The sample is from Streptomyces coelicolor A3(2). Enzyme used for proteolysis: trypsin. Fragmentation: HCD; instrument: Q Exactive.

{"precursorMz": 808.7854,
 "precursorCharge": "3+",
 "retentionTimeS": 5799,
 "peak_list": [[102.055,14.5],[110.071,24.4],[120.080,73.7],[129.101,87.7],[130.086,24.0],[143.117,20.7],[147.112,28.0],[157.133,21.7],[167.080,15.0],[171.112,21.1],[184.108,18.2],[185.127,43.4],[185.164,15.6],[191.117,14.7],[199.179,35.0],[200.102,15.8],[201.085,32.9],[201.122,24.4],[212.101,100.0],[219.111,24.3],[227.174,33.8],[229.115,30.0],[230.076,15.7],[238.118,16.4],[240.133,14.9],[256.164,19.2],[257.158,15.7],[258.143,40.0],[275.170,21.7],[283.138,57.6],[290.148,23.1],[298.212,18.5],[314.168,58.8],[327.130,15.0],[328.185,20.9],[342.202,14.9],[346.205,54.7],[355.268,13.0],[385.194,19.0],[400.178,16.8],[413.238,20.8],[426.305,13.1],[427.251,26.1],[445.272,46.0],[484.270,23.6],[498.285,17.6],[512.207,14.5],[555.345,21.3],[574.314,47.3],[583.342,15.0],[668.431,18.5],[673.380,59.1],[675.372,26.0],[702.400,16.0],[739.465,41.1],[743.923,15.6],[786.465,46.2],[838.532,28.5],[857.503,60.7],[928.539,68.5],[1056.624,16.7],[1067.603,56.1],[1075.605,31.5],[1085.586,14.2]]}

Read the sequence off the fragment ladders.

Precursor (3+) at m/z 808.7854: neutral mass 2423.334 Da.

The y series is read from the C-terminus and starts from water plus a proton (19.018):
y1 147.112: +128.094 = K
y2 275.170: +128.058 = Q
y3 346.205: +71.035 = A
y4 445.272: +99.067 = V
y5 574.314: +129.042 = E
y6 673.380: +99.066 = V
y7 786.465: +113.085 = L/I
y8 857.503: +71.038 = A
y9 928.539: +71.036 = A
y10 1075.605: +147.066 = F
From: last y ion; to: whole peptide (MH+); difference: 1348.74 = a gap (residues unknown)

b ladder from the N-terminus, baseline proton = 1.007:
b? 355.268: +354.261 = a gap (residues unknown)
b? 426.305: +71.037 = A
b? 555.345: +129.040 = E
b? 668.431: +113.086 = L/I
b? 739.465: +71.034 = A
b? 838.532: +99.067 = V
b? 1067.603: +229.071 = possibly D + N (order not shown)

Joining the ladders at b 1067.603 and y 1075.605: 282.14 = a gap (residues unknown)

Together the steps give <gap 354.261>AELAV<gap 229.071><gap 282.14>FAALVEVAQK, with each open stretch written as its mass. Mass does not tell L from I, so L stands for either.

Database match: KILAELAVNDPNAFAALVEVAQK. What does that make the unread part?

354.261 Da is KIL, whose residues add up to 354.263.
229.071 Da is ND, whose residues add up to 229.070.
282.14 Da is PNA, whose residues add up to 282.133.
Its calculated mass is 2423.342 Da, and the precursor gives 2423.334.

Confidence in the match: 99%
Annotation:
102.06	Imm-E
120.08	Imm-F
129.10	y1-H2O
130.09	y1-NH3
143.12	int AV-CO
147.11	y1
157.13	int LA-CO
171.11	int AV
184.11	int PN-CO
185.13	int LA
191.12	int AF-CO
199.18	int IL-CO
200.10	int AQ
201.09	int AE
201.12	int VE-CO
212.10	int PN
219.11	int AF
227.17	int IL
229.12	int VE
230.08	int ND
256.16	int AAL
257.16	y2-H2O
258.14	y2-NH3
275.17	y2
283.14	int PNA
290.15	int AFA
298.21	int ILA
314.17	int LAE
327.13	int NDP
328.19	int VEV
342.20	int LVE
346.21	y3
355.27	b3
400.18	int AVND
413.24	int ELAV
426.31	b4
427.25	int ILAE
445.27	y4
555.35	b5
574.31	y5
668.43	b6
673.38	y6
675.37	b13++
739.47	b7
786.47	y7
838.53	b8
857.50	y8
928.54	y9
1067.60	b10
1075.61	y10